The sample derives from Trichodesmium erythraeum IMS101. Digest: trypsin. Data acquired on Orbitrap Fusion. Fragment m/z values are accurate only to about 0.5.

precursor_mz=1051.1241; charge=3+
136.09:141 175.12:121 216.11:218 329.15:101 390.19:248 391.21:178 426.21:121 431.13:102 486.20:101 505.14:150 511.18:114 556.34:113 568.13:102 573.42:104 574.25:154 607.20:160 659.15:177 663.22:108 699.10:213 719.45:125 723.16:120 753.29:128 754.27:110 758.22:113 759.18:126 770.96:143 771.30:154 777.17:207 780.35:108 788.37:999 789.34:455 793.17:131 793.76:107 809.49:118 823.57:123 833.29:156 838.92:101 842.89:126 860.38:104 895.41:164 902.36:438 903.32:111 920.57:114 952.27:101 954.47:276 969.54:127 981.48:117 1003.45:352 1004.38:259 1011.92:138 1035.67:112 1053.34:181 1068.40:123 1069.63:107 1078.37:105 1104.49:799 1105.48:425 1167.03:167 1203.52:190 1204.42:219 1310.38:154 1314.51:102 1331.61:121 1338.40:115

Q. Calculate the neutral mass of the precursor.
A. Neutral mass: 3150.350 Da; formula: (m/z − 1.00728) × 3.

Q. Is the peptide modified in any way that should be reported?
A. Yes, record oxidation on M8.

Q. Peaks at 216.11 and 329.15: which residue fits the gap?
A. Observed difference: 113.04. Matching residue: leucine or isoleucine (L/I). Residue mass: 113.08.

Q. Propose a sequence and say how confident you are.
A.
- TNLDEFGM[Oxidation]GSSTENSAYQVTTNPWDNTR: secure, 99%

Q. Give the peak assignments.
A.
  136.09 imm(Y)
  175.12 y1
  216.11 b2
  329.15 b3
  390.19 y3
  426.21 b4-H2O
  505.14 y4
  771.30 y6-NH3
  777.17 b7
  788.37 y6
  789.34 y6+i
  793.76 b15²⁺
  902.36 y7
  903.32 y7+i
  981.48 b9
  1003.45 y8
  1004.38 y8+i
  1068.40 b10
  1104.49 y9
  1105.48 y9+i
  1203.52 y10
  1331.61 y11

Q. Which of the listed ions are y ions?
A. y1, y3, y4, y6, y7, y8, y9, y10 and y11.